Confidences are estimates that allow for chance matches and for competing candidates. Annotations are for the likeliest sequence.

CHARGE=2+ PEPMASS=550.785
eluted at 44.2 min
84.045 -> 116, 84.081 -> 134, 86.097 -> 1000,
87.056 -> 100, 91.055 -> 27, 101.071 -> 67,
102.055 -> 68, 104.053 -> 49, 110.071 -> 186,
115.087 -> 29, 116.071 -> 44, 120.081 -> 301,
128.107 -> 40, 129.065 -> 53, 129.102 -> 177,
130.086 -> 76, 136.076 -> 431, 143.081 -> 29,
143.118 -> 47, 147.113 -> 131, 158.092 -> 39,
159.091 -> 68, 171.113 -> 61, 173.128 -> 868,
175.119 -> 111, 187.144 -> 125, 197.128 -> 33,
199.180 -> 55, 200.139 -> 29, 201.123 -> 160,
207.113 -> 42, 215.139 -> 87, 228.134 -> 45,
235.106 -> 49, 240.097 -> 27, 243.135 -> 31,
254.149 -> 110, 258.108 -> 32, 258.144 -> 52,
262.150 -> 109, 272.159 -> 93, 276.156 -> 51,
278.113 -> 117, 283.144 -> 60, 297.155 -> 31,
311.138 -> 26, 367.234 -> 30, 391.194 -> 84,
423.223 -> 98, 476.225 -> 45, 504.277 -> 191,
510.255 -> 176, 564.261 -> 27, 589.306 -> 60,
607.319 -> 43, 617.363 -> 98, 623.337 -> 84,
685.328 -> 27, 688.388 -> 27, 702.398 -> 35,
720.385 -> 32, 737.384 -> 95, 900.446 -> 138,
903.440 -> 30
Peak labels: immonium L/I 86.10 | a2 173.13 | immonium Y 136.08 | immonium F 120.08 | y1-H2O 129.10 | y4 510.26 | b2 201.12 | y7 900.45 | immonium K-NH3 84.08 | y1 147.11 | int. YN 278.11 | immonium E-H2O 84.05 | immonium N 87.06 | y3 423.22 | y6 737.38 | int. IYN 391.19 | y5 623.34 | y1-NH3 130.09 | immonium E 102.06 | y2-H2O 258.14 | y2 276.16 | int. SF 235.11 | int. NI 228.13 | int. SF-CO 207.11 | int. NI-CO 200.14
Sequence: SIYNISFEK, probability 0.99
Modifications: none
Share of listed intensity explained: 67%
Cleavages seen: 7 of 8
Precursor neutral mass: 1099.555 Da
Peptide ends: one end was not made by the enzyme

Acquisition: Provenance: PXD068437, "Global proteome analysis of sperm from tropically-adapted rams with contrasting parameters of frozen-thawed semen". The specimen is from Ovis aries. Protease for the digest: trypsin. The peptides were measured on Q Exactive Plus.